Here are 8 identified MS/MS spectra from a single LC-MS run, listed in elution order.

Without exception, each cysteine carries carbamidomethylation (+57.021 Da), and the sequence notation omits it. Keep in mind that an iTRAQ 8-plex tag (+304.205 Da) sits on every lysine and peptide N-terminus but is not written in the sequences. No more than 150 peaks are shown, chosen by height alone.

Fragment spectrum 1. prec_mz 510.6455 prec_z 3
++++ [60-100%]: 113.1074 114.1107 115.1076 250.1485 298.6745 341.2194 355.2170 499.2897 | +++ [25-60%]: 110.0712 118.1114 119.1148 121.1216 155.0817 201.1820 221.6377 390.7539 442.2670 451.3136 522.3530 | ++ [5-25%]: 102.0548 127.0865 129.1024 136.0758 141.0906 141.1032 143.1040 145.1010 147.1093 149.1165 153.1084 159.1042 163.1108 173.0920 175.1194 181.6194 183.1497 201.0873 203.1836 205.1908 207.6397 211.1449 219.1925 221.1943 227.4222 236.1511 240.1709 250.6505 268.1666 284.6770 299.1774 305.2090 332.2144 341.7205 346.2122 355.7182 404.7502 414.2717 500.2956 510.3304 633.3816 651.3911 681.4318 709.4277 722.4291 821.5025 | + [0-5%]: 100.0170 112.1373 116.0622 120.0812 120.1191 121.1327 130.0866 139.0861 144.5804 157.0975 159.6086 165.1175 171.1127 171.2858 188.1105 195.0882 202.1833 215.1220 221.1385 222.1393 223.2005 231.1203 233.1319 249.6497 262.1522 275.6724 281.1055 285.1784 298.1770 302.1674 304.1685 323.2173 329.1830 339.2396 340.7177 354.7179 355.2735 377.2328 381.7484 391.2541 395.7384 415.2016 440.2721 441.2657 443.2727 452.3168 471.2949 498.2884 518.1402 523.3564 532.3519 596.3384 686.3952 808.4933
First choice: HGPLVAEAK (99%)
Assigned peaks: {"451.3136": "y1", "522.3530": "y2", "651.3911": "y3", "722.4291": "y4", "821.5025": "y5", "442.2670": "b1", "221.6377": "b1++", "499.2897": "b2", "250.1485": "b2++", "596.3384": "b3", "298.6745": "b3++", "709.4277": "b4", "355.2170": "b4++", "808.4933": "b5", "404.7502": "b5++", "440.2721": "b6++", "633.3816": "y3-H2O", "346.2122": "b4-H2O++", "395.7384": "b5-H2O++", "414.2717": "a1", "471.2949": "a2", "681.4318": "a4", "127.0865": "internal GP-CO", "155.0817": "internal GP", "171.1127": "internal VA", "173.0920": "internal AE-CO", "183.1497": "internal PL-CO", "201.0873": "internal AE", "211.1449": "internal PL", "102.0548": "imm. E", "110.0712": "imm. H", "305.2090": "tag ion", "113.1074": "reporter ion", "114.1107": "reporter ion", "115.1076": "reporter ion", "118.1114": "reporter ion", "119.1148": "reporter ion", "120.1191": "reporter ion", "121.1216": "reporter ion", "222.1393": "b1++ M+1", "250.6505": "b2++ M+1", "299.1774": "b3++ M+1", "355.7182": "b4++ M+1", "443.2727": "b1 M+1", "452.3168": "y1 M+1", "500.2956": "b2 M+1", "523.3564": "y2 M+1"}

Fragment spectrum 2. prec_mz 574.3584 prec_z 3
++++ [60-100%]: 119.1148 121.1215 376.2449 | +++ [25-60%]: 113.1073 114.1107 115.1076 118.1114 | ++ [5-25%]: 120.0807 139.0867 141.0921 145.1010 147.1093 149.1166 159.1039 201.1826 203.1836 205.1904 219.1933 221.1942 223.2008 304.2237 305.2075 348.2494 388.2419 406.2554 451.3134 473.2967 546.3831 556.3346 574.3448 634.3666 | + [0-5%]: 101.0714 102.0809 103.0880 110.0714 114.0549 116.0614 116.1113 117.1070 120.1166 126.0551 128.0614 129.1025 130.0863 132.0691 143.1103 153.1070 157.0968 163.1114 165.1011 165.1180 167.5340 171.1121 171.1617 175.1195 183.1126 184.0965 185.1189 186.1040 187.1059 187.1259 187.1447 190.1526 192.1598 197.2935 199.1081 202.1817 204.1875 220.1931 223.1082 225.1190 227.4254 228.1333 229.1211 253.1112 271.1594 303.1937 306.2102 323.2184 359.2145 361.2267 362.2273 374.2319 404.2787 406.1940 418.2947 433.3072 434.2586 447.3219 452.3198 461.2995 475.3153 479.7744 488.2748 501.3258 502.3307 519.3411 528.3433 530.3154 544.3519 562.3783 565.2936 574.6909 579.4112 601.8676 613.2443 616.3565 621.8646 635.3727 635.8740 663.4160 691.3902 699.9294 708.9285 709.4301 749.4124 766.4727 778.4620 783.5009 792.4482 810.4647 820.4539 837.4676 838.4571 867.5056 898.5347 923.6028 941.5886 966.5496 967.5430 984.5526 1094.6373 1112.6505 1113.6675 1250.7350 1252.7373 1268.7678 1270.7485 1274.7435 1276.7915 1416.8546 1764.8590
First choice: TLDGFKK (90%)
Assigned peaks: {"451.3134": "y1", "544.3519": "y4++", "601.8676": "y5++", "406.2554": "b1", "519.3411": "b2", "634.3666": "b3", "691.3902": "b4", "838.4571": "b5", "1270.7485": "b6", "635.8740": "b6++", "501.3258": "b2-H2O", "616.3565": "b3-H2O", "820.4539": "b5-H2O", "1252.7373": "b6-H2O", "305.2075": "tag ion", "113.1073": "reporter ion", "114.1107": "reporter ion", "115.1076": "reporter ion", "116.1113": "reporter ion", "117.1070": "reporter ion", "118.1114": "reporter ion", "119.1148": "reporter ion", "120.1166": "reporter ion", "121.1215": "reporter ion", "306.2102": "tag ion M+1", "452.3198": "y1 M+1", "502.3307": "b2-H2O M+1", "635.3727": "b3 M+1"}

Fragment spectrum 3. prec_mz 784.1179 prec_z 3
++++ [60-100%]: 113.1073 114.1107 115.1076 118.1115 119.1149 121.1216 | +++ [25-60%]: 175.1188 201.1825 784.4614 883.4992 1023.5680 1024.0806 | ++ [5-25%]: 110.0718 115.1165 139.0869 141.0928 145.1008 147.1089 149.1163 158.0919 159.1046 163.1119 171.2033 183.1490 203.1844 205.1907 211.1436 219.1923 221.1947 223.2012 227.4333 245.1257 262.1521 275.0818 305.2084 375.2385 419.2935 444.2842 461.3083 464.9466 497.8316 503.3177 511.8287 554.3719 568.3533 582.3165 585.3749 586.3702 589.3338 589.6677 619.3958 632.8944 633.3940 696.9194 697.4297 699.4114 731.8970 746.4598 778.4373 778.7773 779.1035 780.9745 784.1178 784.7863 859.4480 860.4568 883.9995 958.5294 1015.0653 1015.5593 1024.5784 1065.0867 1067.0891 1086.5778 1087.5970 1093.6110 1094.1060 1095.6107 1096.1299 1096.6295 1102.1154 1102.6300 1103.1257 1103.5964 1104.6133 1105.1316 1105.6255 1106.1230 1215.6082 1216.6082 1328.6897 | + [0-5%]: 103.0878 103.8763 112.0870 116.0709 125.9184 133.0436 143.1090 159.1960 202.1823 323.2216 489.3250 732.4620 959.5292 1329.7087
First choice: RKELEQVCNPIISR (99%)
Assigned peaks: {"175.1188": "y1", "262.1521": "y2", "375.2385": "y3", "585.3749": "y5", "699.4114": "y6", "859.4480": "y7", "958.5294": "y8", "1086.5778": "y9", "1215.6082": "y10", "1328.6897": "y11", "461.3083": "b1", "511.8287": "b3++", "632.8944": "b5++", "696.9194": "b6++", "746.4598": "b7++", "883.4992": "b9++", "158.0919": "y1-NH3", "245.1257": "y2-NH3", "568.3533": "y5-NH3", "503.3177": "b3-NH3++", "778.4373": "p-NH3+++", "784.1178": "p+++", "112.0870": "imm. R-NH3", "133.0436": "imm. C(cam)", "113.1073": "reporter ion", "114.1107": "reporter ion", "115.1076": "reporter ion", "115.1165": "reporter ion", "118.1115": "reporter ion", "119.1149": "reporter ion", "121.1216": "reporter ion", "633.3940": "b5++ M+1", "778.7773": "p-NH3+++ M+1", "860.4568": "y7 M+1", "883.9995": "b9++ M+1", "959.5292": "y8 M+1", "1216.6082": "y10 M+1"}

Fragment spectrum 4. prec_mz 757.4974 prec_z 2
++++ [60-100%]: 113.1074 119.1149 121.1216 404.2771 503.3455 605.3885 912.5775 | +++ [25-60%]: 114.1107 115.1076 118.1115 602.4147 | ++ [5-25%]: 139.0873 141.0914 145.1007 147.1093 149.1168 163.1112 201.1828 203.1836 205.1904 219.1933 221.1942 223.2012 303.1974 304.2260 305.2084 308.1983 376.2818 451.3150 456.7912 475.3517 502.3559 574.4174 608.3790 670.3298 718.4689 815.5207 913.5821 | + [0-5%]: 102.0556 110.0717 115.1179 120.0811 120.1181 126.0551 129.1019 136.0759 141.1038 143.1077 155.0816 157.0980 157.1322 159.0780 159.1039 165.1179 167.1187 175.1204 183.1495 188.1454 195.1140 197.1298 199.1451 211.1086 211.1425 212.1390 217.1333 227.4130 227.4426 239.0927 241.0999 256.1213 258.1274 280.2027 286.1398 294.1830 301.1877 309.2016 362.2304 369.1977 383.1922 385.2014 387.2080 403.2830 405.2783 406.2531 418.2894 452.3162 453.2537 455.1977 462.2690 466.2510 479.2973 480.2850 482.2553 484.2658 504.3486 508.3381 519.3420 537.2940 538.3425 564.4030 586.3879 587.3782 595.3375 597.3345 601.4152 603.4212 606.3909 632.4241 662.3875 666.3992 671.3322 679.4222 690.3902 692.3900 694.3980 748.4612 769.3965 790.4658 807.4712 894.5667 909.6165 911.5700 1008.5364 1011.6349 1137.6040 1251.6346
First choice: VVVPPLPGK (99%)
Assigned peaks: {"451.3150": "y1", "508.3381": "y2", "605.3885": "y3", "718.4689": "y4", "815.5207": "y5", "912.5775": "y6", "456.7912": "y6++", "1011.6349": "y7", "404.2771": "b1", "503.3455": "b2", "602.4147": "b3", "587.3782": "y3-H2O", "376.2818": "a1", "475.3517": "a2", "574.4174": "a3", "155.0816": "internal PG", "183.1495": "internal PL-CO", "211.1425": "internal PL", "462.2690": "internal PPLPG", "305.2084": "tag ion", "113.1074": "reporter ion", "114.1107": "reporter ion", "115.1076": "reporter ion", "115.1179": "reporter ion", "118.1115": "reporter ion", "119.1149": "reporter ion", "120.1181": "reporter ion", "121.1216": "reporter ion", "405.2783": "b1 M+1", "452.3162": "y1 M+1", "504.3486": "b2 M+1", "603.4212": "b3 M+1", "606.3909": "y3 M+1", "913.5821": "y6 M+1"}

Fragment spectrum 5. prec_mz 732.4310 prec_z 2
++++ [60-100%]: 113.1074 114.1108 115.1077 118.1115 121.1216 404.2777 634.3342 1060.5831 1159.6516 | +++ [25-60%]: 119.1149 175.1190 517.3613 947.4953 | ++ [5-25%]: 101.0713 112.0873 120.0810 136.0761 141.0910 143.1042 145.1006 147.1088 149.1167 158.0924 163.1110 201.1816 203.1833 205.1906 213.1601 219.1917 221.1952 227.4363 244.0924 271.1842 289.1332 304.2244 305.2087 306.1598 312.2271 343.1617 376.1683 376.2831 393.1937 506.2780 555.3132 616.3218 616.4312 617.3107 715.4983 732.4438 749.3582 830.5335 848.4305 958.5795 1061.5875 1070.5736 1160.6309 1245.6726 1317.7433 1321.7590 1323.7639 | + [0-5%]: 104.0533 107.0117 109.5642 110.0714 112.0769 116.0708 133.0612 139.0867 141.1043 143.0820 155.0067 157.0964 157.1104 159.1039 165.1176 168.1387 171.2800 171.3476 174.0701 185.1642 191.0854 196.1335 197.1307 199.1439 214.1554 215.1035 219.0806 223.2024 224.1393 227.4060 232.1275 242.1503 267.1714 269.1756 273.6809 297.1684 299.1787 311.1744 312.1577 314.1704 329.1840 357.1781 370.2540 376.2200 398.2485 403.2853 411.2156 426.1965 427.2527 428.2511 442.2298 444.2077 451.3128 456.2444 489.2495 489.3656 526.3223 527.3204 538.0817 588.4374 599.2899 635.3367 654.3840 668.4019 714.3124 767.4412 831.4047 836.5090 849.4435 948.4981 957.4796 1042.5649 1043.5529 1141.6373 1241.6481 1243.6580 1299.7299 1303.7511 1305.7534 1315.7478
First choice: VLVVDQLSMR (99%)
Assigned peaks: {"175.1190": "y1", "306.1598": "y2", "393.1937": "y3", "506.2780": "y4", "634.3342": "y5", "749.3582": "y6", "848.4305": "y7", "947.4953": "y8", "1060.5831": "y9", "404.2777": "b1", "517.3613": "b2", "616.4312": "b3", "715.4983": "b4", "830.5335": "b5", "958.5795": "b6", "158.0924": "y1-NH3", "289.1332": "y2-NH3", "376.1683": "y3-NH3", "489.2495": "y4-NH3", "616.3218": "y5-H2O", "617.3107": "y5-NH3", "831.4047": "y7-NH3", "1042.5649": "y9-H2O", "1043.5529": "y9-NH3", "376.2831": "a1", "489.3656": "a2", "588.4374": "a3", "185.1642": "internal LV-CO", "191.0854": "internal SM-CO", "199.1439": "internal VV", "213.1601": "internal LV", "214.1554": "internal QL-CO", "215.1035": "internal VD", "219.0806": "internal SM", "242.1503": "internal QL", "244.0924": "internal DQ", "312.2271": "internal LVV", "314.1704": "internal VVD", "329.1840": "internal QLS", "343.1617": "internal VDQ", "357.1781": "internal DQL", "427.2527": "internal LVVD", "442.2298": "internal VVDQ", "444.2077": "internal DQLS", "456.2444": "internal VDQL", "101.0713": "imm. Q", "104.0533": "imm. M", "112.0873": "imm. R-NH3", "113.1074": "reporter ion", "114.1108": "reporter ion", "115.1077": "reporter ion", "118.1115": "reporter ion", "119.1149": "reporter ion", "121.1216": "reporter ion", "635.3367": "y5 M+1", "948.4981": "y8 M+1", "1061.5875": "y9 M+1"}

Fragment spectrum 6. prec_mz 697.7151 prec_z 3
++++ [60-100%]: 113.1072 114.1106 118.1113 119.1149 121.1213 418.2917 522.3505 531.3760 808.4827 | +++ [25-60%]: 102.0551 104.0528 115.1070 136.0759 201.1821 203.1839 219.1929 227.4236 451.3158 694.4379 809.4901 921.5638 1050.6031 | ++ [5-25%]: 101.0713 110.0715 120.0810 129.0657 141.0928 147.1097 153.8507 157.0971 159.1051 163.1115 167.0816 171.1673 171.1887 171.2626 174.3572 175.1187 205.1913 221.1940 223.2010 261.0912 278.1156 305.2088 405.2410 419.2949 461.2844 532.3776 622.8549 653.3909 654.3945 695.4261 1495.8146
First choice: LLYNLEMEQMAK (99%)
Assigned peaks: {"451.3158": "y1", "522.3505": "y2", "653.3909": "y3", "418.2917": "b1", "531.3760": "b2", "694.4379": "b3", "808.4827": "b4", "921.5638": "b5", "1050.6031": "b6", "101.0713": "imm. Q", "102.0551": "imm. E", "104.0528": "imm. M", "136.0759": "imm. Y", "305.2088": "tag ion", "113.1072": "reporter ion", "114.1106": "reporter ion", "115.1070": "reporter ion", "118.1113": "reporter ion", "119.1149": "reporter ion", "121.1213": "reporter ion", "419.2949": "b1 M+1", "532.3776": "b2 M+1", "654.3945": "y3 M+1", "809.4901": "b4 M+1"}

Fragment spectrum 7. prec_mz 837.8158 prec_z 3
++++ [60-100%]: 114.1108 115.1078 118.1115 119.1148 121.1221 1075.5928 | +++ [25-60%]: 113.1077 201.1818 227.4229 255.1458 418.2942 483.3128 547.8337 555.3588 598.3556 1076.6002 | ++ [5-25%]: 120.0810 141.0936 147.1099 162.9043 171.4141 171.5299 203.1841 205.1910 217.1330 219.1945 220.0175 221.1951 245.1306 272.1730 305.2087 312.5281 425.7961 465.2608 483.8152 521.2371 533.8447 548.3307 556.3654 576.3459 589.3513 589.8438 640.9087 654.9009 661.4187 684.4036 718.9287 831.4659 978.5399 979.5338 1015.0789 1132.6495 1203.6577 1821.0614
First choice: LKDETLQPFFEGLLPR (99%)
Assigned peaks: {"272.1730": "y2", "555.3588": "y5", "684.4036": "y6", "831.4659": "y7", "978.5399": "y8", "1075.5928": "y9", "1203.6577": "y10", "418.2942": "b1", "425.7961": "b2++", "483.3128": "b3++", "547.8337": "b4++", "598.3556": "b5++", "654.9009": "b6++", "718.9287": "b7++", "255.1458": "y2-NH3", "589.3513": "b5-H2O++", "589.8438": "b5-NH3++", "521.2371": "internal PFFE", "548.3307": "internal KD", "305.2087": "tag ion", "113.1077": "reporter ion", "114.1108": "reporter ion", "115.1078": "reporter ion", "118.1115": "reporter ion", "119.1148": "reporter ion", "121.1221": "reporter ion", "483.8152": "b3++ M+1", "556.3654": "y5 M+1", "1076.6002": "y9 M+1"}

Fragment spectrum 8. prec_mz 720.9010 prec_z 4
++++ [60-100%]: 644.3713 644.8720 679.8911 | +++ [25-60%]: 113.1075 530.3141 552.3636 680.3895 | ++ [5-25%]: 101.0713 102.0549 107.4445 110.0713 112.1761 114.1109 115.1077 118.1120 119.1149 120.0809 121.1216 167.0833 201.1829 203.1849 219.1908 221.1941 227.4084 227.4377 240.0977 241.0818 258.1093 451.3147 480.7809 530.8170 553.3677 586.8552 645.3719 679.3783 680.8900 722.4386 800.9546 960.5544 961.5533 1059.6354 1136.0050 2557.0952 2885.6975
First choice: RTPMGIVLDALEQQEETITK (90%)
Assigned peaks: {"451.3147": "y1", "552.3636": "y2", "960.5544": "b6", "480.7809": "b6++", "1059.6354": "b7", "530.3141": "b7++", "586.8552": "b8++", "644.3713": "b9++", "679.8911": "b10++", "800.9546": "b12++", "240.0977": "internal EQ-H2O", "258.1093": "internal EQ", "101.0713": "imm. Q", "102.0549": "imm. E", "113.1075": "reporter ion", "114.1109": "reporter ion", "115.1077": "reporter ion", "118.1120": "reporter ion", "119.1149": "reporter ion", "121.1216": "reporter ion", "530.8170": "b7++ M+1", "553.3677": "y2 M+1", "644.8720": "b9++ M+1", "645.3719": "b9++ M+2", "680.3895": "b10++ M+1", "680.8900": "b10++ M+2", "961.5533": "b6 M+1"}

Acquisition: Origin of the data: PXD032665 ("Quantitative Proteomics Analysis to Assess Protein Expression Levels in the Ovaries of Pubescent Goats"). The sample originates from Capra hircus. Experimental condition: strain: Anhui white goat; material: ovary; itraq mix: prepubertal and pubertal ovaries. The protein sample was treated with trypsin for digestion. Mass spectrometer used: Q Exactive HF.